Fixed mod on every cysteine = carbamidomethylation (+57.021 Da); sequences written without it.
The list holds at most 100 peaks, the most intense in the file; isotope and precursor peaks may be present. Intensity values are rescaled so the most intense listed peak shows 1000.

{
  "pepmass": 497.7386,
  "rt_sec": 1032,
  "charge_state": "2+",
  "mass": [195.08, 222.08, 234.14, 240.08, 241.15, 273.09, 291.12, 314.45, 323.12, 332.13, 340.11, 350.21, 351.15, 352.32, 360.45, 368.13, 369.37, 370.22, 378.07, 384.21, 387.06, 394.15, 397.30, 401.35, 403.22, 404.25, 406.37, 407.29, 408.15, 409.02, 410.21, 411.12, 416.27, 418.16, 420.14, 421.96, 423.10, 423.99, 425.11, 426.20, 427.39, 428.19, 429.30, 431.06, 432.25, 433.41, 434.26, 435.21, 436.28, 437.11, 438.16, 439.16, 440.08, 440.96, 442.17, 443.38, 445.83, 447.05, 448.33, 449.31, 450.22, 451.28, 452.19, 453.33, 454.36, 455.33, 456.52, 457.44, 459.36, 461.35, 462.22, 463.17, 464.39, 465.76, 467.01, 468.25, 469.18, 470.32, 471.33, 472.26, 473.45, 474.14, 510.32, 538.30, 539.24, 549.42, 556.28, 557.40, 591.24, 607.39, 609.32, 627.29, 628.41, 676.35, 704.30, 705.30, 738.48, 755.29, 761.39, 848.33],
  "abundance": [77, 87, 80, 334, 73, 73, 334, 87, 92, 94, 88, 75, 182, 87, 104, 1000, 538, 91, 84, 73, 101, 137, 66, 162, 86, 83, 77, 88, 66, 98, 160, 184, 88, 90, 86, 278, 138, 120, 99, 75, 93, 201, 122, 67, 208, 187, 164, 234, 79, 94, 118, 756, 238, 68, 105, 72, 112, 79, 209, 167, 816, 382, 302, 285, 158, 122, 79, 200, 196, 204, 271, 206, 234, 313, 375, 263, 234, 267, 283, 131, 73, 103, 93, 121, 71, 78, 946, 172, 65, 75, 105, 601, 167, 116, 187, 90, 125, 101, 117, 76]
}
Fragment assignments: 234.14 -> y2, 291.12 -> y3, 428.19 -> y4, 556.28 -> y6, 627.29 -> y7, 755.29 -> y8, 240.08 -> b2, 368.13 -> b3, 439.16 -> b4, 704.30 -> b7, 761.39 -> b8, 848.33 -> b9, 273.09 -> y3-18, 410.21 -> y4-18, 609.32 -> y7-18, 222.08 -> b2-18, 350.21 -> b3-18, 351.15 -> b3-17, 340.11 -> a3, 440.08 -> b4 13C, 557.40 -> y6 13C, 628.41 -> y7 13C, 705.30 -> b7 13C
Ranked matches:
1. (pyro)-QQQAAGHGSK, probability 0.99
Mods: cyclisation to pyroglutamate on the N-terminus
Intensity explained: 34%
From protein: RNA-binding protein (TCDM_00524, V5BSB1)
Protein's organism: Trypanosoma cruzi

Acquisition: The sample material stems from Trypanosoma cruzi Dm28c. Experimental condition: strain: Dm28c; treatment: pull-down bait TcSub2. Cleaved with trypsin. Analysis was carried out on LTQ Orbitrap XL ETD. Fragment masses are of low resolution, good to about 0.5 m/z.